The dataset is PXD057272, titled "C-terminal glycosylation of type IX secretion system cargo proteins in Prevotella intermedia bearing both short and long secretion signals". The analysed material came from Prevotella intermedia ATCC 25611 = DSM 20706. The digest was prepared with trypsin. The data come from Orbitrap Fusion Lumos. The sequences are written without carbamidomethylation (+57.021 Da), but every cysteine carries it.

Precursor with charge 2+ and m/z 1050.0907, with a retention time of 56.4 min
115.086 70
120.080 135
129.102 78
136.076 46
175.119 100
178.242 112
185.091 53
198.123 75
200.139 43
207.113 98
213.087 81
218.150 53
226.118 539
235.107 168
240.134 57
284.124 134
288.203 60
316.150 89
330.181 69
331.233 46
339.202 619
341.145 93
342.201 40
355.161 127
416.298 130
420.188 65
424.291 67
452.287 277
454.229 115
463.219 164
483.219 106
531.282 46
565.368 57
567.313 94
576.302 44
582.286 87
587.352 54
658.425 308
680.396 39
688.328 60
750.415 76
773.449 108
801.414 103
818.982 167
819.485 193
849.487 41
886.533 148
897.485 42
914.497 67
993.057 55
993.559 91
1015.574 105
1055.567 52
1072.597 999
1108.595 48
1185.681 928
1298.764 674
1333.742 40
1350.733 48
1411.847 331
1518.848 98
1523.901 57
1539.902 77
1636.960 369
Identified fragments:
  175.119 y1+ +R
  288.203 y2+ +L
  416.298 y3+ +K
  658.425 y5+ +IE
  773.449 y6+ +D
  886.533 y7+ +I
  1015.574 y8+ +E
  1072.597 y9+ +G
  1185.681 y10+ +I
  1298.764 y11+ +I
  1411.847 y12+ +L
  1539.902 y13+ +Q
  1636.960 y14+ +P
  818.982 y14++
  235.107 b2+ +FS
  463.219 b4+ +LD
  688.328 b6+ +PQ
  801.414 b7+ +L
  914.497 b8+ +I
  1055.567 y9-NH3+
  330.181 b3-H2O+
  207.113 a2+
  198.123 internal PQ-CO
  226.118 internal PQ
  316.150 internal SLD
  339.202 internal PQL
  341.145 internal DPQ
  342.201 internal IDI
  452.287 internal PQLI
  454.229 internal LDPQ
  565.368 internal PQLII
  120.080 immonium F
  819.485 y14++ 13C
Rank 1: FSLDPQLIIGEIDIEKLR
Chance of being right: 99%
PTMs: none | Molecular formula: C96H159N23O29 | Precursor error: -0.3 ppm | Matched intensity: 78% | Cleavages seen: 14 of 17 | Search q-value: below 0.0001 | Precursor neutral mass: 2098.167 Da | Order not fixed by the main ion series: F1-S2, L3-D4, I14-E15
Looks chimeric with: DPAAQIGKDLLEVYQQIAK (2+, m/z 1050.57): b2+ 213.087, y2+ 218.150, b3+ 284.124, y3+ 331.233, b4+ 355.161, b5+ 483.219, y5+ 587.352, y6+ 750.415